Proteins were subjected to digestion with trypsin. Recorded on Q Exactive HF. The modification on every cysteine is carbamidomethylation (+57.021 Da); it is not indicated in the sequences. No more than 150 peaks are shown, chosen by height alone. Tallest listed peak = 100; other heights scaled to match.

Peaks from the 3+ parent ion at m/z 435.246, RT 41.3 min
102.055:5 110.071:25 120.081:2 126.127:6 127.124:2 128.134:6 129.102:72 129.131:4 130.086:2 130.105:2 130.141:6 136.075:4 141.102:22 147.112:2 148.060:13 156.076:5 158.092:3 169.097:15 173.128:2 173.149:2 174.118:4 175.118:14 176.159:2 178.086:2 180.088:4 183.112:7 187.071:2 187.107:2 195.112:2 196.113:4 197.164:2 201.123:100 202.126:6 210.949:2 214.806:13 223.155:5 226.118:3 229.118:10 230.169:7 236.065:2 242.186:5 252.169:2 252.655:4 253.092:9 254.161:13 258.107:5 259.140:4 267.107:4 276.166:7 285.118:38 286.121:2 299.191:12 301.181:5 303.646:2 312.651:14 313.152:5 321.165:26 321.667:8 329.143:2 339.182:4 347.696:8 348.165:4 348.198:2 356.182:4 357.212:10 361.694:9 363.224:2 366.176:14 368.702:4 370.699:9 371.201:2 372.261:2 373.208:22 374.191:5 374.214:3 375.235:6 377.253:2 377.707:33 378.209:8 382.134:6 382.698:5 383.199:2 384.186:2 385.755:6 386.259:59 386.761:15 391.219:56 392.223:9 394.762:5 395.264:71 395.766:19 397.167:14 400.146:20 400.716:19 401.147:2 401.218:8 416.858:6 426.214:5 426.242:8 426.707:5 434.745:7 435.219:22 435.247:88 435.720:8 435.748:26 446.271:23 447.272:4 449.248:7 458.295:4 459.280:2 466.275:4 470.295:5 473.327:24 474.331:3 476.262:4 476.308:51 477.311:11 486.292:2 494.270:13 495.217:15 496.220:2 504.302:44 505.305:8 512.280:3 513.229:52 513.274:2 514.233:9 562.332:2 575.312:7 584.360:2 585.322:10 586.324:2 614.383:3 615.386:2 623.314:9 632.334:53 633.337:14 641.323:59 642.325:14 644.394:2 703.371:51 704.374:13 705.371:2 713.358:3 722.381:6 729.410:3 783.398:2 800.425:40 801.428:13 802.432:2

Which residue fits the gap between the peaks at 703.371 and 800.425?
The gap is 97.054, which matches proline (P), residue mass 97.053.

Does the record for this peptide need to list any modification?
No, there is none to report.

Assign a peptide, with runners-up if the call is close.
RPHIPAGEAVTR - near certain, 99%

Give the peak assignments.
Imm-E at 102.055, Imm-H at 110.071, y1-NH3 at 158.092, y1 at 175.118, b3-H2O 2+ at 187.107, b3 2+ at 196.113, internal-PAG at 226.118, b4 2+ at 252.655, b2 at 254.161, internal-AGE at 258.107, y2-NH3 at 259.140, y2 at 276.166, b5 2+ at 301.181, internal-AGEA at 329.143, a3 at 363.224, b3-H2O at 373.208, b3-NH3 at 374.191, b3-H2O isotope at 374.214, y3 at 375.235, b3 at 391.219, b3 isotope at 392.223, y8 2+ at 400.716, y8 2+ isotope at 401.218, precursor 3+ at 435.247, y4 at 446.271, y4 isotope at 447.272, a4 at 476.308, a4 isotope at 477.311, b4-H2O at 486.292, b4 at 504.302, b4 isotope at 505.305, y5 at 575.312, y6 at 632.334, y6 isotope at 633.337, y7 at 703.371, y7 isotope at 704.374, y7 2nd isotope at 705.371, b7 at 729.410, y8-NH3 at 783.398, y8 at 800.425, y8 isotope at 801.428, y8 2nd isotope at 802.432

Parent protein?
Carbon monoxide-induced hydrogenase, large subunit (NAMH_1057, B9L9Z8, Nautilia profundicola), residues 284 to 295.